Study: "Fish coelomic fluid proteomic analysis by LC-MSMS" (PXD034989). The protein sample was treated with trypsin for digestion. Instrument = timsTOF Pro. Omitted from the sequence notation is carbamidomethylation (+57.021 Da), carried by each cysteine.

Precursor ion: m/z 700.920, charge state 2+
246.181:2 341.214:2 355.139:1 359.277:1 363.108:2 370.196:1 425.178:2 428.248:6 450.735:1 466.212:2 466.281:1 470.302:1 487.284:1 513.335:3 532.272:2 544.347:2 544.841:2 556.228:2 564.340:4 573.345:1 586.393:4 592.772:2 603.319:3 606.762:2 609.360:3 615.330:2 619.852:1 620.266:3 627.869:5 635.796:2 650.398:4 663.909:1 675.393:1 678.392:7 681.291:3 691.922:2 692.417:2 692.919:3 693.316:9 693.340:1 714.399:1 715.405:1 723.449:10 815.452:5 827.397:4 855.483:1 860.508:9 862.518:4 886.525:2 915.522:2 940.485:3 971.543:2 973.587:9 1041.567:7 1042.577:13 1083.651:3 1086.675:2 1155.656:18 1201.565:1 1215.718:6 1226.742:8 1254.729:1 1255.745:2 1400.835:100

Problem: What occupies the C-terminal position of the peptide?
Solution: Lysine (K)

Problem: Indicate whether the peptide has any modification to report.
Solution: No.

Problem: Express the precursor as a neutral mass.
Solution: That works out to 1399.825 Da: (m/z − 1.00728) × 2.

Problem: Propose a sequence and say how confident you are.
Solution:
  GKELLHHVQLVK, 99%

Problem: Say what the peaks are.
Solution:
m/z 246.181: y(2)+
m/z 428.248: b(4)+
m/z 586.393: y(5)+
m/z 627.869: b(11)++
m/z 650.398: a(6)+
m/z 678.392: b(6)+
m/z 691.922: p-H2O++
m/z 723.449: y(6)+
m/z 815.452: b(7)+
m/z 860.508: y(7)+
m/z 973.587: y(8)+
m/z 1042.577: b(9)+
m/z 1086.675: y(9)+
m/z 1155.656: b(10)+
m/z 1215.718: y(10)+
m/z 1226.742: a(11)+
m/z 1254.729: b(11)+
m/z 1400.835: p+

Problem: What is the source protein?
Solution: Prothrombin (A0A8C1TTI4, Cyprinus carpio), residues 265 to 276; it is shared, with other genes numbering 4.